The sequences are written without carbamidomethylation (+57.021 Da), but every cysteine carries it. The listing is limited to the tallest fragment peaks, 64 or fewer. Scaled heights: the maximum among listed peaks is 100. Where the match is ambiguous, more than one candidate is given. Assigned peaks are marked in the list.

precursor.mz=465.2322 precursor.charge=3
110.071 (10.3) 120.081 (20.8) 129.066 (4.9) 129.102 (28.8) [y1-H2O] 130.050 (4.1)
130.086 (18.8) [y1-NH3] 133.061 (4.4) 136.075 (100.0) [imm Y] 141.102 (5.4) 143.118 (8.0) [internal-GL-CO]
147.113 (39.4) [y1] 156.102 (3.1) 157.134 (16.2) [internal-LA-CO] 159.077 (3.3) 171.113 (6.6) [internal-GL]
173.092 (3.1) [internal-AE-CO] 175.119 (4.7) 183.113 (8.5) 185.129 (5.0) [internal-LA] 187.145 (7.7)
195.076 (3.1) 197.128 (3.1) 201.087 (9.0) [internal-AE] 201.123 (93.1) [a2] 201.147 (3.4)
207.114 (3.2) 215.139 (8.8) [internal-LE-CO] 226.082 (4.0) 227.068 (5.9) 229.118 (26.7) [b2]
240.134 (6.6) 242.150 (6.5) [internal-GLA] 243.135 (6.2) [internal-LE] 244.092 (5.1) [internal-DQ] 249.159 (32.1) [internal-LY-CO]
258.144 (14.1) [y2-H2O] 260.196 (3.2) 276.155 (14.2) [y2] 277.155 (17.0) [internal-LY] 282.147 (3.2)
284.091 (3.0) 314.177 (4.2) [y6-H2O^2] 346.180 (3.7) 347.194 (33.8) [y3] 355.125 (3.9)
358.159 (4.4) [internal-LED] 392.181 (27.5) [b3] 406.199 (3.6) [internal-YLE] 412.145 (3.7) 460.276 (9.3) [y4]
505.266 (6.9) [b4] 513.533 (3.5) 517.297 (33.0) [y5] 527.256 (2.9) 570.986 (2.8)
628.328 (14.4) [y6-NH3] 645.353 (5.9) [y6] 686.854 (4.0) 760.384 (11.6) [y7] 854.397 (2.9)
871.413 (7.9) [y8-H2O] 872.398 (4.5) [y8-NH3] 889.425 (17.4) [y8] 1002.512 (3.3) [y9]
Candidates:
  DLYLEDQGLAEK 99%
Elemental formula: C61H96N14O23; Monoisotopic mass: 1392.6773 Da; Intensity explained: 82%; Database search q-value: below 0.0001; Protein match: Microtubule-associated protein 1A (Map1a, Q9QYR6); Protein positions: 1419-1430; Taxon: Mus musculus; Observed mass: 1392.675 Da; Order not shown by the fragments: D1-L2

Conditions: Species in the dataset: Homo sapiens and Mus musculus. The study asks what sacsin, the protein lost in the neurodegenerative ataxia ARSACS, does in neurons. Endogenous sacsin was immunoprecipitated from SH-SY5Y cells differentiated into neurons, with SACS knockout cells as the negative control, to find its interactors. Label-free proteomics compared cerebella of 5-month-old Sacs knockout and wild-type mice (3 each, each injected twice). Conditions of this sample: strain: C57BL/6; material: cerebellum; genotype: Sacs knockout; extract: whole tissue lysate (8 M urea); method: Orbitrap Exploris 480. enzyme=trypsin. The fragmentation method was HCD.